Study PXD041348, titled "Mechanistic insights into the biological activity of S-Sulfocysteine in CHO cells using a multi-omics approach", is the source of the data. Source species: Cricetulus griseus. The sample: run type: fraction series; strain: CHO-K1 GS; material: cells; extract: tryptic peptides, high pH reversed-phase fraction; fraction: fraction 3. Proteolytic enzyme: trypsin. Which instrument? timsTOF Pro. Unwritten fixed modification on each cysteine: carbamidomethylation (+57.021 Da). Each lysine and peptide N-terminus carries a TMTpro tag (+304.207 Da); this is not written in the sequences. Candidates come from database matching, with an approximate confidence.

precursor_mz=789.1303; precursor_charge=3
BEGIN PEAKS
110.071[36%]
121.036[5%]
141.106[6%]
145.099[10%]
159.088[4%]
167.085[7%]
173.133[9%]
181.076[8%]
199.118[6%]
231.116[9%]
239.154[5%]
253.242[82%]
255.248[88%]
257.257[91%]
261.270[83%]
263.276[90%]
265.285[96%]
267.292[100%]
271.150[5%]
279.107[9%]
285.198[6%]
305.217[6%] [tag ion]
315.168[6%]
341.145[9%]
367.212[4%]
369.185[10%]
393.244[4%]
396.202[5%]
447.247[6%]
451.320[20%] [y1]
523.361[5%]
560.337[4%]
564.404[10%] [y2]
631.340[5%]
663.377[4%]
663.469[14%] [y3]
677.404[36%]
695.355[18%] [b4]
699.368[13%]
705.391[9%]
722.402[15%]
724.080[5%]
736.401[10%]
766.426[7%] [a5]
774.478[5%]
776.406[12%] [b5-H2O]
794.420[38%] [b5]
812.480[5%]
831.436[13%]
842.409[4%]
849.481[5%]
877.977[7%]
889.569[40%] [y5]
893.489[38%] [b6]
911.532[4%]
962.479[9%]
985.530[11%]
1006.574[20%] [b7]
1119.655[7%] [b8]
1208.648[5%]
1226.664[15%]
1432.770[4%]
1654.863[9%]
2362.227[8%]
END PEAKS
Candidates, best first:
* DSTSVVLIQQTPEVIK (0.99)
Theoretical neutral mass: 2364.3761 Da | Error: -3.0 ppm | Measured neutral mass: 2364.369 Da | Stretches of unproven order: D1-S4, Q9-T11, P12-E13